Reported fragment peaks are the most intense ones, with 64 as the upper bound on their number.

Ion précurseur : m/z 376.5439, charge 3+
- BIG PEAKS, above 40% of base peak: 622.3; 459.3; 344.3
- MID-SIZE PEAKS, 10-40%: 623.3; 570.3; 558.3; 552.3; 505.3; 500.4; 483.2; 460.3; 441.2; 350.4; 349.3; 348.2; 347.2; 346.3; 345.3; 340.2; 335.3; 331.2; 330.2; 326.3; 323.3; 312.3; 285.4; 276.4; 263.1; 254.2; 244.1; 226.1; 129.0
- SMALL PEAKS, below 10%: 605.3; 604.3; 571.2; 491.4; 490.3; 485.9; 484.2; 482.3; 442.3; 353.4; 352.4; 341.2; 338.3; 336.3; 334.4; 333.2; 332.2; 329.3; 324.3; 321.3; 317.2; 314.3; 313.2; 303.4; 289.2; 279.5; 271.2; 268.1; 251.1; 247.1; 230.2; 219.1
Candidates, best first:
- RPNDSVSKPK: 0.98
Modifications: none
Chemical formula: C47H82N16O16
Bonds covered: 5 of 9
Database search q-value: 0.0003
Neutral mass: 1126.610 Da
Order not shown by the fragments: R1-P2, N3-D4, S7-K8, P9-K10
Assigned peaks: y4 459.3 | b5 570.3 | b4 483.2 | y2 244.1 | y5 558.3 | b2 254.2 | y4 isotope 460.3 | b5-H2O 552.3 | a1 or y1-H2O 129.0 | y6²⁺ 323.3 | a2 or y2-H2O 226.1 | a3 340.2 | b6²⁺ 335.3 | b6-H2O²⁺ 326.3 | b5 isotope 571.2 | b4 isotope 484.2

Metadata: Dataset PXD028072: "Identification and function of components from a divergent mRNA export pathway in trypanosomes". The sample was obtained from Trypanosoma cruzi Dm28c. Recorded for this sample: strain: Dm28c; treatment: pull-down bait TcSub2. Enzyme: trypsin. Mass spectrometer: LTQ Orbitrap XL ETD. The fragment scans are low resolution (about ±0.5 m/z).